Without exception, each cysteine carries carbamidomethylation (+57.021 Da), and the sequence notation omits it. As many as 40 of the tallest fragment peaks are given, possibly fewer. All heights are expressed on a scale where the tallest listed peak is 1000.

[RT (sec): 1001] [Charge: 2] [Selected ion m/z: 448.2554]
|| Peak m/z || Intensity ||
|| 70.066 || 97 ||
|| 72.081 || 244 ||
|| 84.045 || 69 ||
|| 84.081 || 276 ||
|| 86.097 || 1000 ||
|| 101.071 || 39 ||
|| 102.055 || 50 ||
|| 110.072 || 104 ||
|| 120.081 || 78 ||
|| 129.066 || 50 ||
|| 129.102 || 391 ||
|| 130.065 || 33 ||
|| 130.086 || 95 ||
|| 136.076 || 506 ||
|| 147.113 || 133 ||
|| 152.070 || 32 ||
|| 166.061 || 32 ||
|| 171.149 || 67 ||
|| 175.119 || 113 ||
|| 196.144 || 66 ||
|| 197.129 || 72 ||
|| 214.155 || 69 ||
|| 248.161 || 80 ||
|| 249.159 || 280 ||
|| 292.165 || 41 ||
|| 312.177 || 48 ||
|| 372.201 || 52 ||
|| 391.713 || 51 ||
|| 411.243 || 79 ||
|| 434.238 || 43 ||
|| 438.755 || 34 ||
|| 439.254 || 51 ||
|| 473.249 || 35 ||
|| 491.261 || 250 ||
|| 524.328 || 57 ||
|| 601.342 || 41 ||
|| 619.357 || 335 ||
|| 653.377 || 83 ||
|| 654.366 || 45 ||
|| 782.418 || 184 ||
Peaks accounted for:
147.11: y1 +K
248.16: y2 +T
434.24: y3 +W
491.26: y4 +G
619.36: y5 +K
782.42: y6 +Y
391.71: y6(2+)
129.10: y1-H2O
130.09: y1-NH3
473.25: y4-H2O
601.34: y5-H2O
249.16: a2
439.25: precursor-H2O(2+)
292.17: internal YK
372.20: internal KGW
84.08: Imm-K-NH3
86.10: Imm-L/I
136.08: Imm-Y
ID: LYKGWTK
Probability: 99%
Mods: none
Chemical formula: C44H66N10O10
Calculated mass: 894.4963 Da
Mass error: -0.1 ppm
Intensity explained: 71%
From protein: Glycerol kinase (glpK, E6MJW5)
Species: Pseudoramibacter alactolyticus
Residues the ladder does not order: none

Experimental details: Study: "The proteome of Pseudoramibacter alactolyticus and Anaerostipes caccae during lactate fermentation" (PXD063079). Species listed for the study: Anaerostipes caccae and Pseudoramibacter alactolyticus. Mid-exponential cell pellets lysed by bead beating in deoxycholate/B-PER, TCA precipitation, reduction/alkylation, trypsin digestion, C18 tip cleanup; label-free nanoLC-MS/MS on Q Exactive, C18, positive mode, Top10 DDA. Sample details: material: cells; time: mid-exponential phase. Proteins were digested with trypsin. MS/MS on Q Exactive, fragmentation by HCD.